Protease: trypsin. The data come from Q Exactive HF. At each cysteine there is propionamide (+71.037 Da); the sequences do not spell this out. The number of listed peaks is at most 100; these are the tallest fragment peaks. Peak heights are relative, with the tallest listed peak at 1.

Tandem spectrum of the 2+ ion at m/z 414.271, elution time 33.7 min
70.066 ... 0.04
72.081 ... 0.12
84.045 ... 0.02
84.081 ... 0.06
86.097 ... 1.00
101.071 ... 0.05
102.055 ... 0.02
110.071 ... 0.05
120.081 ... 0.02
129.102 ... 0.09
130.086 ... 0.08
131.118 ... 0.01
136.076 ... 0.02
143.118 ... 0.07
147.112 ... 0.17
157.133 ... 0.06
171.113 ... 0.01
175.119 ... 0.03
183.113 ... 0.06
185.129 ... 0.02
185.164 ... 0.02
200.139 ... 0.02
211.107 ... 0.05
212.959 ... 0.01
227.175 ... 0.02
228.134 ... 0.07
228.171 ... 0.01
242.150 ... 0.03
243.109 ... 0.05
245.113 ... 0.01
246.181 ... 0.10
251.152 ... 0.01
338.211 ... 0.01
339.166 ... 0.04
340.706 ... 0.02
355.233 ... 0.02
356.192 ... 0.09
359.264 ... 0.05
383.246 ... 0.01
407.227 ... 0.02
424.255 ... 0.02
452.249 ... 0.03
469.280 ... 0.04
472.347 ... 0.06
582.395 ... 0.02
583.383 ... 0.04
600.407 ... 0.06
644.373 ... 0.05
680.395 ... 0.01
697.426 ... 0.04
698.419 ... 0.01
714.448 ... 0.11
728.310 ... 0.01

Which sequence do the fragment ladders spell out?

The neutral mass is 826.527 Da for the 2+ precursor at m/z 414.271.

y series, read from the C-terminus, starting from water plus a proton (19.018):
y1 147.112: +128.094 = K
y2 246.181: +99.069 = V
y3 359.264: +113.083 = L/I
y4 472.347: +113.083 = L/I
y5 600.407: +128.060 = Q
y6 714.448: +114.041 = N
MH+ exceeds the last y ion by 113.09, corresponding to L/I

Stepping through the b ions from the N-terminus, beginning from a proton (1.007):
b2 228.134: +227.127 = a gap, perhaps A + R, or L/I + N, or Q + V
b3 356.192: +128.058 = Q
b4 469.280: +113.088 = L/I
MH+ - H2O - last b ion: 340.24 = a gap, not read here

Peptide: LNQLLVK | calculated mass: 826.528 Da. Telling L from I takes more than these masses.

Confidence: 99%
Assigned peaks: 86.097 = imm. L/I; 147.112 = y1; 72.081 = imm. V; 714.448 = y6; 246.181 = y2; 129.102 = y1-H2O; 356.192 = b3; 130.086 = y1-NH3; 228.134 = b2; 600.407 = y5; 84.081 = imm. K-NH3; 472.347 = y4; 211.107 = b2-NH3; 243.109 = int. NQ; 359.264 = y3; 101.071 = imm. Q; 339.166 = b3-NH3; 583.383 = y5-NH3; 697.426 = y6-NH3; 469.280 = b4; 452.249 = b4-NH3; 242.150 = int. QL; 355.233 = int. QLL; 200.139 = a2; 84.045 = imm. Q-NH3; 227.175 = int. LL; 228.171 = y2-H2O